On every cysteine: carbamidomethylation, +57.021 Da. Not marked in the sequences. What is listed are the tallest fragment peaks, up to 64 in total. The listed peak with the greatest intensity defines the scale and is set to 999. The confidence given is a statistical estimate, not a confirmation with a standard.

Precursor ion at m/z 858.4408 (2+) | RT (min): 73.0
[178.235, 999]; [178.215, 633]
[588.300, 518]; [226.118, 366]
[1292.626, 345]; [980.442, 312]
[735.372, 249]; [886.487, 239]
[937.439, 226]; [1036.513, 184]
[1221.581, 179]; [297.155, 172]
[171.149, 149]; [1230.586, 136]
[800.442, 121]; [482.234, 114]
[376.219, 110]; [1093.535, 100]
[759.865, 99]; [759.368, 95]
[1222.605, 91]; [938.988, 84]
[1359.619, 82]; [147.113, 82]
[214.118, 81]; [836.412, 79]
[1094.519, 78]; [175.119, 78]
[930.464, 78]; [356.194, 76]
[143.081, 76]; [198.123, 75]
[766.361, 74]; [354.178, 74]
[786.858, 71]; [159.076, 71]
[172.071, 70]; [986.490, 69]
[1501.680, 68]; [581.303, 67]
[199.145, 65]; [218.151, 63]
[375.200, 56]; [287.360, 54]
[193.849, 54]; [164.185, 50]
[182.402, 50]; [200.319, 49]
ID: VVPQAGQVW[Oxidation]FPDSAAK
Confidence in the match: 0.90
Other possibilities: none
Molecular formula: C79H118N20O23 | Calculated monoisotopic mass: 1714.8679 Da | Error: -0.5 ppm | Matched intensity: 39% | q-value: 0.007 | Observed mass: 1714.867 Da
Fragment annotation: 147.113 = y1, 171.149 = a2, 199.145 = b2, 218.151 = y2, 297.155 = internal PQA, 354.178 = internal PQAG, 356.194 = internal AGQV, 376.219 = y4, 482.234 = internal PQAGQ, 581.303 = internal PQAGQV, 588.300 = y6, 735.372 = y7, 759.368 = y14^2, 759.865 = y14^2 isotope, 937.439 = y8, 1036.513 = y9, 1221.581 = y11, 1292.626 = y12

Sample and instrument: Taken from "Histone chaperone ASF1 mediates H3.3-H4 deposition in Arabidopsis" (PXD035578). The sample under study is from Arabidopsis thaliana. Recorded for this sample: strain: Col-0; method: IP-MS, 140 min gradient, Orbitrap. Cleaved with trypsin. MS/MS fragmentation: HCD.